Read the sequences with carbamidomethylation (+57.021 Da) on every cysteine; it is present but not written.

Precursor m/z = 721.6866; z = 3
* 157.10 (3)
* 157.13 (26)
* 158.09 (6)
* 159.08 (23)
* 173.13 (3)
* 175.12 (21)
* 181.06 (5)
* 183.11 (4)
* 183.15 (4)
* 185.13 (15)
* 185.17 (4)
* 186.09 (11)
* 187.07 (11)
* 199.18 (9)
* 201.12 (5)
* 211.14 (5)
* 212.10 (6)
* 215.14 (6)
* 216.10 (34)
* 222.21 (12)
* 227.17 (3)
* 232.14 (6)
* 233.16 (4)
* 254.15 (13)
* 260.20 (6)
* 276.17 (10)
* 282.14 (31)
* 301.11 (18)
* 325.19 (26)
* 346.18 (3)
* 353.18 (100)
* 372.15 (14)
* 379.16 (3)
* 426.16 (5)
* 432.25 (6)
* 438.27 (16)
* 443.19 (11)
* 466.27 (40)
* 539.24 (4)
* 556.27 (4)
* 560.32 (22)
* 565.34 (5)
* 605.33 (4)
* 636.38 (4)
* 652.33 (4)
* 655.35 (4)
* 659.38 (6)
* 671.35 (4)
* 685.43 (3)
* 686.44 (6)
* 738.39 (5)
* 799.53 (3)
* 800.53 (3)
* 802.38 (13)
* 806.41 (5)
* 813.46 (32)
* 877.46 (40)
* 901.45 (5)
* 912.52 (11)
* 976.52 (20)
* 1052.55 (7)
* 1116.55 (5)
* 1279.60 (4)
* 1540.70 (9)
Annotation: 260.20 y2 | 655.35 y5 | 802.38 y6 | 901.45 y7 | 1116.55 y9 | 1279.60 y10 | 187.07 b2 | 301.11 b3 | 372.15 b4 | 443.19 b5 | 556.27 b6 | 738.39 y6-CH4SO | 426.16 b5-NH3 | 539.24 b6-NH3 | 652.33 b7-NH3 | 159.08 a2
Best match: DANAALLSQYSQVM(ox)YTMLK
Probability: 0.75
Other contenders: DANAALLSQYSQVMYTM(ox)LK [0.20]
The doubt is over which residue is modified.
Taxon: Sordaria macrospora
Measured neutral mass: 2162.038 Da

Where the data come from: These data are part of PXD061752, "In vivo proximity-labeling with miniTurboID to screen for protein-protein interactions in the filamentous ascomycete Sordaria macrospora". Sampled organism(s): Sordaria macrospora. The sample was digested using trypsin. Acquired on Q Exactive HF. The software merged each recognised isotope cluster into one peak at charge 1.